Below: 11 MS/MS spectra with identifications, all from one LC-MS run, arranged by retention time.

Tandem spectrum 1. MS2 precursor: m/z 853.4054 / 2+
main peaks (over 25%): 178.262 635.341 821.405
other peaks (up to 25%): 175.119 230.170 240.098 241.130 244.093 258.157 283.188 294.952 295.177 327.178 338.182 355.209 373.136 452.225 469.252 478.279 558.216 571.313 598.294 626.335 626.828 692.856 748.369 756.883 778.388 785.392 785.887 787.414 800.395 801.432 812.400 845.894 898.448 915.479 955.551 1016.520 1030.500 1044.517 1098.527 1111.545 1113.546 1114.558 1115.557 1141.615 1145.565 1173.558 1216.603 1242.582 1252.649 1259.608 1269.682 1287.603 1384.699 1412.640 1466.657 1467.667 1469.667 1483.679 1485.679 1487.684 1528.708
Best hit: [Acetyl]-SQDQGEK[TMT6plex]ENPM[Oxidation]R - 0.90
Labelled peaks: 175.119: y1; 373.136: b3; 558.216: b5; 1044.517: b7; 1173.558: b8; 1287.603: b9; 258.157: y2-CH4SO; 355.209: y3-CH4SO; 469.252: y4-CH4SO; 598.294: y5-CH4SO; 955.551: y6-CH4SO; 1141.615: y8-CH4SO; 1269.682: y9-CH4SO; 1384.699: y10-CH4SO; 240.098: b2-H2O; 1016.520: a7; 1145.565: a8; 1259.608: a9; 821.405: prec-CH4SO++; 230.170: whole tag

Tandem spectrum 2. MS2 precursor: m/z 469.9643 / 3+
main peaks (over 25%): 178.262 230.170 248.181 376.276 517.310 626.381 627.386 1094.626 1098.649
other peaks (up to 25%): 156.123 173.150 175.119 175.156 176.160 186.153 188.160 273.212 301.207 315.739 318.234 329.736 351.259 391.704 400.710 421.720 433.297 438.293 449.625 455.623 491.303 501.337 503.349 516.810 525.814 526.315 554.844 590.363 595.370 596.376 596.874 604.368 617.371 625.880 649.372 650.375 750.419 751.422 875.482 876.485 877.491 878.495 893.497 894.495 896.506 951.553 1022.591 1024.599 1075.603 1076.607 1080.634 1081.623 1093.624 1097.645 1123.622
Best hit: [TMT6plex]-AK[TMT6plex]TGTDK[TMT6plex] - 0.90
Labelled peaks: 376.276: y1; 491.303: y2; 649.372: y4; 750.419: y5; 301.207: b1; 329.736: b2++; 516.810: b6++; 273.212: a1; 230.170: whole tag

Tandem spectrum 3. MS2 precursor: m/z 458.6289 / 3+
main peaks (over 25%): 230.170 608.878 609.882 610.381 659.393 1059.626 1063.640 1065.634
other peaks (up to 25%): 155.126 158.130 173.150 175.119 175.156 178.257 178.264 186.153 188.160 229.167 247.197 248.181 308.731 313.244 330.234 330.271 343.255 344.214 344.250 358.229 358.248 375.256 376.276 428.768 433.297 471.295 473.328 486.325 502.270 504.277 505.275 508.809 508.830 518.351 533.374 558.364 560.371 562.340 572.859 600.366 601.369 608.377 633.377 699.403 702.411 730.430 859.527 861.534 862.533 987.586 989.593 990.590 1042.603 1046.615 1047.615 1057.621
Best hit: [TMT6plex]-GAK[TMT6plex]PEGK[TMT6plex] - 0.99
Labelled peaks: 376.276: y1; 433.297: y2; 562.340: y3; 659.393: y4; 508.830: y5++; 358.229: b2; 358.248: b3++; 471.295: b5++; 330.234: a2; 230.170: whole tag

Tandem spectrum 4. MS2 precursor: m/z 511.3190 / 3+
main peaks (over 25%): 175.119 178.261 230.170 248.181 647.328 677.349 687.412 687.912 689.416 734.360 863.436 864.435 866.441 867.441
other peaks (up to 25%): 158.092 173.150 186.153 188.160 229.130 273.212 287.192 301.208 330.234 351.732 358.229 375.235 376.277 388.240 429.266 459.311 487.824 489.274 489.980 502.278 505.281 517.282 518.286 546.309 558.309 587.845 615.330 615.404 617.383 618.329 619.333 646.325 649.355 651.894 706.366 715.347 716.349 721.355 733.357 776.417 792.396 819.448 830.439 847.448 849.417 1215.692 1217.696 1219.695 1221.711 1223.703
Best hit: [TMT6plex]-GAAEGPSK[TMT6plex]K[TMT6plex] - 0.90
Labelled peaks: 376.277: y1; 459.311: y4++; 487.824: y5++; 287.192: b1; 358.229: b2; 429.266: b3; 558.309: b4; 615.330: b5; 330.234: a2; 230.170: whole tag

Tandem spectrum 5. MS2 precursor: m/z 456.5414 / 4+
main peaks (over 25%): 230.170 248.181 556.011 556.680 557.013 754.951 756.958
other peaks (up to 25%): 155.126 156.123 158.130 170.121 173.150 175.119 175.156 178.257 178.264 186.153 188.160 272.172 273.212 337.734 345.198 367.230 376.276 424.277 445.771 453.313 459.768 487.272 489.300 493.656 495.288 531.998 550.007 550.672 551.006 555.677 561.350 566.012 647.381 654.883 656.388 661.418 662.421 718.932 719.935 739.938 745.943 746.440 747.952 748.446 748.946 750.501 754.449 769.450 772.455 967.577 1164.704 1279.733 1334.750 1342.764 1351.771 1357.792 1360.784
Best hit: [TMT6plex]-DK[TMT6plex]SEATK[TMT6plex]K[TMT6plex] - 0.90
Labelled peaks: 376.276: y1; 453.313: y4++; 561.350: y6++; 493.656: y7+++; 345.198: b1; 459.768: b4++; 495.288: b5++; 772.455: b3-NH3; 230.170: whole tag

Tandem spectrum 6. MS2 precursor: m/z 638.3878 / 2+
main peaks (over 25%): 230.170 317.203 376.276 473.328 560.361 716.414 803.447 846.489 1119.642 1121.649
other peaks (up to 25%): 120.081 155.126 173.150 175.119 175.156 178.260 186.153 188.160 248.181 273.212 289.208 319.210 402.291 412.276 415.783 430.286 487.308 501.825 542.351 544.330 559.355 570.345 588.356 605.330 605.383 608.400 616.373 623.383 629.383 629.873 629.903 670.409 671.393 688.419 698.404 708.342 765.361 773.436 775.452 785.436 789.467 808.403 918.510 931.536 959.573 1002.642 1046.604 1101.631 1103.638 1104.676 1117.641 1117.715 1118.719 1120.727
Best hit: [TMT6plex]-SLGTQSPK[TMT6plex] - 0.99
Labelled peaks: 376.276: y1; 473.328: y2; 560.361: y3; 688.419: y4; 789.467: y5; 846.489: y6; 959.573: y7; 317.203: b1; 430.286: b2; 487.308: b3; 588.356: b4; 716.414: b5; 803.447: b6; 542.351: y3-H2O; 670.409: y4-H2O; 671.393: y4-NH3; 412.276: b2-H2O; 570.345: b4-H2O; 698.404: b5-H2O; 785.436: b6-H2O; 289.208: a1; 402.291: a2; 775.452: a6; 629.383: prec-H2O++; 629.873: prec-NH3++; 230.170: whole tag

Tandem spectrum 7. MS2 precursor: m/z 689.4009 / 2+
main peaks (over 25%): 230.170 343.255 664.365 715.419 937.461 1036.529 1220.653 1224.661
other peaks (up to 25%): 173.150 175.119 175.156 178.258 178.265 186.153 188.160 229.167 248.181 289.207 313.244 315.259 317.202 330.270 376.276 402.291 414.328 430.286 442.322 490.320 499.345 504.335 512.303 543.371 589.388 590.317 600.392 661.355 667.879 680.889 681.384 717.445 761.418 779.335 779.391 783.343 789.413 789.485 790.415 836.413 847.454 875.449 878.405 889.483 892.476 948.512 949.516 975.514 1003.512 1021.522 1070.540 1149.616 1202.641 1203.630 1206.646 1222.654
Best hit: [TMT6plex]-SIC[Carbamidomethyl]AQVNK[TMT6plex] - 0.90
Labelled peaks: 376.276: y1; 490.320: y2; 589.388: y3; 717.445: y4; 948.512: y6; 317.202: b1; 430.286: b2; 590.317: b3; 661.355: b4; 789.413: b5; 289.207: a1; 402.291: a2; 761.418: a5; 680.889: prec-NH3++; 230.170: whole tag; 681.384: prec-NH3++ M+1

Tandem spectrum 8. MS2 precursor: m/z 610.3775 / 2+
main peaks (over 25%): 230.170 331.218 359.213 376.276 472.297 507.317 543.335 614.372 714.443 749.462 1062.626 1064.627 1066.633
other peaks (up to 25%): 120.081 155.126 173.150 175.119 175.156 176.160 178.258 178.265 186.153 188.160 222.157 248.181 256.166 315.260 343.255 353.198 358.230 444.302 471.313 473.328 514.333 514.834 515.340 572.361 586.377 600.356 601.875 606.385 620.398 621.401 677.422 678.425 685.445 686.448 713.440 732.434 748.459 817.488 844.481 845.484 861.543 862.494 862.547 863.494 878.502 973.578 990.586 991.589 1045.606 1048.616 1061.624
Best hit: [TMT6plex]-EIAAVMK[TMT6plex] - 0.99
Labelled peaks: 376.276: y1; 507.317: y2; 606.385: y3; 677.422: y4; 748.459: y5; 861.543: y6; 359.213: b1; 472.297: b2; 543.335: b3; 614.372: b4; 713.440: b5; 844.481: b6; 331.218: a1; 444.302: a2; 515.340: a3; 586.377: a4; 685.445: a5; 256.166: int(IAA); 230.170: whole tag

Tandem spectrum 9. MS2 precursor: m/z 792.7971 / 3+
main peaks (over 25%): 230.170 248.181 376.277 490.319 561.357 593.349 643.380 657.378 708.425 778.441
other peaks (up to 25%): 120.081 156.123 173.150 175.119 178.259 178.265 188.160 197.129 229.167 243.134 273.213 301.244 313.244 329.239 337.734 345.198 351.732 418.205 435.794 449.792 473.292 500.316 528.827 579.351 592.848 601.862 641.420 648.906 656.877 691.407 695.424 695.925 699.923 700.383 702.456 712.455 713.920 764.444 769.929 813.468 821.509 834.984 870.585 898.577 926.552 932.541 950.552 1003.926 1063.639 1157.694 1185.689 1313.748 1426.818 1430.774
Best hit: [TMT6plex]-DK[TMT6plex]PVTGEQIELFANK[TMT6plex] - 0.99
Labelled peaks: 376.277: y1; 490.319: y2; 561.357: y3; 708.425: y4; 821.509: y5; 950.552: y6; 1063.639: y7; 345.198: b1; 702.456: b2; 351.732: b2++; 898.577: b4; 449.792: b4++; 500.316: b5++; 528.827: b6++; 1185.689: b7; 593.349: b7++; 1313.748: b8; 657.378: b8++; 713.920: b9++; 778.441: b10++; 834.984: b11++; 473.292: y2-NH3; 932.541: y6-H2O; 769.929: b10-NH3++; 870.585: a4; 1157.694: a7; 197.129: int(PV); 243.134: int(IE); 120.081: imm F; 230.170: whole tag

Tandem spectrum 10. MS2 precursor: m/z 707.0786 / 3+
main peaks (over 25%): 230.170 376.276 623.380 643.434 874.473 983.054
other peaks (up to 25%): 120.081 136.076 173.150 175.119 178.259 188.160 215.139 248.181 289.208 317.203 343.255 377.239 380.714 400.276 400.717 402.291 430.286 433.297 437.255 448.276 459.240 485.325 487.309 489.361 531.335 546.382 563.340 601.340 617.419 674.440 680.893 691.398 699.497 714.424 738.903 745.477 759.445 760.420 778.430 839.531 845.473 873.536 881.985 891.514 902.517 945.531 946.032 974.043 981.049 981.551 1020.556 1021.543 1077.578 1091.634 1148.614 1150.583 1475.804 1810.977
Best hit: [TMT6plex]-SLTIDDFEIGRPLGK[TMT6plex] - 0.99
Labelled peaks: 376.276: y1; 433.297: y2; 546.382: y3; 643.434: y4; 400.276: y5++; 485.325: y7++; 623.380: y9++; 680.893: y10++; 1475.804: y11; 845.473: y13++; 317.203: b1; 430.286: b2; 531.335: b3; 759.445: b5; 874.473: b6; 1021.543: b7; 1150.583: b8; 738.903: b11++; 839.531: y6-NH3; 289.208: a1; 402.291: a2; 215.139: int(LT); 120.081: imm F; 230.170: whole tag

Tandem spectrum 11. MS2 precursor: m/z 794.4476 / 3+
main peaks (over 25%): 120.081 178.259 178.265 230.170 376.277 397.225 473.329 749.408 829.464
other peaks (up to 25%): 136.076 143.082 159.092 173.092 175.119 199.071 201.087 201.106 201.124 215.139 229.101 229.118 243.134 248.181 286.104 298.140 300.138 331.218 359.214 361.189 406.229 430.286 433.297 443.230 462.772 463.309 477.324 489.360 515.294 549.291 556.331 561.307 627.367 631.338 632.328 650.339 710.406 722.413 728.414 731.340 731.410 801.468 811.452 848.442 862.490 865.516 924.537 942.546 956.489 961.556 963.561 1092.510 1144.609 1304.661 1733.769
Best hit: [TMT6plex]-EMSSIAEDVIIVTSSLTK[TMT6plex] - 0.90
Labelled peaks: 376.277: y1; 477.324: y2; 865.516: y6; 359.214: b1; 848.442: b6; 1092.510: b8; 1304.661: b10; 331.218: a1; 549.291: a3; 230.170: whole tag

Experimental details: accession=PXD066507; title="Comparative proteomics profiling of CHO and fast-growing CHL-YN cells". The sample originates from Cricetulus griseus. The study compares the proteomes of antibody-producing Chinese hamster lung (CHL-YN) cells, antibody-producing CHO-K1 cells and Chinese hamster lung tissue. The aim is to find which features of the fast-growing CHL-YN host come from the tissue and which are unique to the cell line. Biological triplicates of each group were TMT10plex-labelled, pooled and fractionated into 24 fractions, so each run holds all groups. RIPA lysis, DTT/iodoacetamide, SP3 cleanup, on-bead trypsin digestion, TMT10plex labelling, pooling, basic reversed-phase fractionation into 24 fractions; nanoLC C18 90 min gradient, Orbitrap Fusion Lumos, data-dependent top-15 HCD MS2. Experimental condition: tmt channels: CHO-K1-IgG cells, CHL-YN-IgG cells, lung tissue (triplicates); fraction: 12. The protease here was trypsin. These are HCD spectra acquired on Orbitrap Fusion Lumos.